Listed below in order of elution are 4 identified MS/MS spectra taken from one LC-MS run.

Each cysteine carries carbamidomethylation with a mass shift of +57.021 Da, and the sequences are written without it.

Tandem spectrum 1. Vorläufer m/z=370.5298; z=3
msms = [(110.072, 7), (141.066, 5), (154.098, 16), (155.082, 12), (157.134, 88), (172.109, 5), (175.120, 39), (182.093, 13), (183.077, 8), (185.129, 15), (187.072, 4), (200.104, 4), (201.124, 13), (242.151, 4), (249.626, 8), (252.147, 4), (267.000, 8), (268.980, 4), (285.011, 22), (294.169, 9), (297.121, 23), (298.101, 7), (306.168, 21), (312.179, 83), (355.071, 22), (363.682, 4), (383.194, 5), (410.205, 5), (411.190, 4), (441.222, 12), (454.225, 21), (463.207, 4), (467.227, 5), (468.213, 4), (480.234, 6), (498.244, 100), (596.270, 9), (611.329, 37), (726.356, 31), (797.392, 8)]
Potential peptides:
#1 ALQADLGEHR, firm
Chemical formula: C46H76N16O16; Precursor error: +4.5 ppm; Observed mass: 1108.568 Da; Residues whose order the peaks leave open: A1-L2
Fragment ions:
imm H: 110.07
a2: 157.13
QA-CO internal: 172.11
y1: 175.12
b2: 185.13
AD internal: 187.07
QA internal: 200.10
LQ internal: 242.15
y4^2: 249.63
y2-H2O: 294.17
y5^2: 306.17
y2: 312.18
y6^2: 363.68
y3: 441.22
y8-H2O^2: 454.23
y4-H2O: 480.23
y4: 498.24
y5: 611.33
y6: 726.36
y7: 797.39

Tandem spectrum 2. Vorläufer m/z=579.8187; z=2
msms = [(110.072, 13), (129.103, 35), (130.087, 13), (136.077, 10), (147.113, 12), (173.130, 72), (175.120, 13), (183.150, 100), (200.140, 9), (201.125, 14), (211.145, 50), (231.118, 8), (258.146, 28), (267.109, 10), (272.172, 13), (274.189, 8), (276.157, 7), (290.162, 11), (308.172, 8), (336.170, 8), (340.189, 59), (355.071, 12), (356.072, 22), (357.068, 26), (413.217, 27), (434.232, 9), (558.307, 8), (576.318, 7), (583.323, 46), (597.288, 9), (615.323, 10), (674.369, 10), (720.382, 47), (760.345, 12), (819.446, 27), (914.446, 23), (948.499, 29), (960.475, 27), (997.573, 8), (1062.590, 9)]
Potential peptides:
#1 PLEVHGLHEK, firm
Chemical formula: C52H83N15O15; Precursor error: +3.1 ppm; Observed mass: 1157.623 Da; Residues whose order the peaks leave open: P1-L2, G6-L7
Fragment ions:
imm H: 110.07
y1-H2O: 129.10
y1-NH3: 130.09
y1: 147.11
a2: 183.15
b2: 211.15
y2-H2O: 258.15
HE internal: 267.11
y2: 276.16
HGL internal: 308.17
b3: 340.19
y3: 413.22
b5-H2O: 558.31
b5: 576.32
y5: 583.32
b6-H2O: 615.32
y6: 720.38
y7: 819.45
y8: 948.50

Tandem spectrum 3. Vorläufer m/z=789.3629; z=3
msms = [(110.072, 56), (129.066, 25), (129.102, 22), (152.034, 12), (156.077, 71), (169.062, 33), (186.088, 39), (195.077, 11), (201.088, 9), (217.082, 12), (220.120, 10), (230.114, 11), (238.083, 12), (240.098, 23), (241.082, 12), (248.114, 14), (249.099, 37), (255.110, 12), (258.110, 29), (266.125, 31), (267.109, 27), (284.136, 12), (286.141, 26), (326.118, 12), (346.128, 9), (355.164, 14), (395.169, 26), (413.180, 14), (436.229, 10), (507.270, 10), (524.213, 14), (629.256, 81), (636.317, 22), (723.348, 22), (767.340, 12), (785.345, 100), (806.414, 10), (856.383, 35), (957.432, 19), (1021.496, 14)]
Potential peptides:
#1 GQSAEAVHQIQEMTAGVSEEQH, good
Chemical formula: C96H152N30O38S; Precursor error: +2.7 ppm; Observed mass: 2365.067 Da; Residues whose order the peaks leave open: G1-Q2, S3-M13, G16-V17, S18-E19
Fragment ions:
imm H: 110.07
AG internal: 129.07
y1: 156.08
b2-NH3: 169.06
b2: 186.09
AE internal: 201.09
SE internal: 217.08
TAG internal: 230.11
QE-H2O internal: 240.10
b3-H2O: 255.11
QE internal: 258.11
y2-H2O: 266.13
y2-NH3: 267.11
y2: 284.14
SEE internal: 346.13
y3-H2O: 395.17
y3: 413.18
AVHQ internal: 436.23
HQIQ internal: 507.27
y4-H2O: 524.21
y5: 629.26
y7-H2O: 767.34
y7: 785.35
y8: 856.38
y9: 957.43

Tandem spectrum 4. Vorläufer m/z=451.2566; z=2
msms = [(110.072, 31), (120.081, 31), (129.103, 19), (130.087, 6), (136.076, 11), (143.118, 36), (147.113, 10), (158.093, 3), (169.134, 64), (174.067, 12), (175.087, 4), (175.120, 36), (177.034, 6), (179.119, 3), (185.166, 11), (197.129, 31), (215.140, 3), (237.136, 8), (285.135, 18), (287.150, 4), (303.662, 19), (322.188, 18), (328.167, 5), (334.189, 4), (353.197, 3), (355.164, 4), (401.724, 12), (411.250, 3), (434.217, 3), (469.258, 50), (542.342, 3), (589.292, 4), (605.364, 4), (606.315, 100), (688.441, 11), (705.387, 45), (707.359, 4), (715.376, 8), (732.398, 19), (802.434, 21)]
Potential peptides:
#1 VPVHFFR, firm
Chemical formula: C45H64N12O8; Precursor error: +1.8 ppm; Observed mass: 900.499 Da; Residues whose order the peaks leave open: none
Fragment ions:
imm H: 110.07
imm F: 120.08
y1-NH3: 158.09
a2: 169.13
y1: 175.12
b2-H2O: 179.12
b2: 197.13
VH internal: 237.14
HF internal: 285.14
y4^2: 303.66
y2: 322.19
PVH internal: 334.19
y5^2: 353.20
y6^2: 401.72
y3: 469.26
y4-NH3: 589.29
y4: 606.32
y5: 705.39
y6: 802.43

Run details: Material from Homo sapiens was analysed. Which fragmentation method? HCD.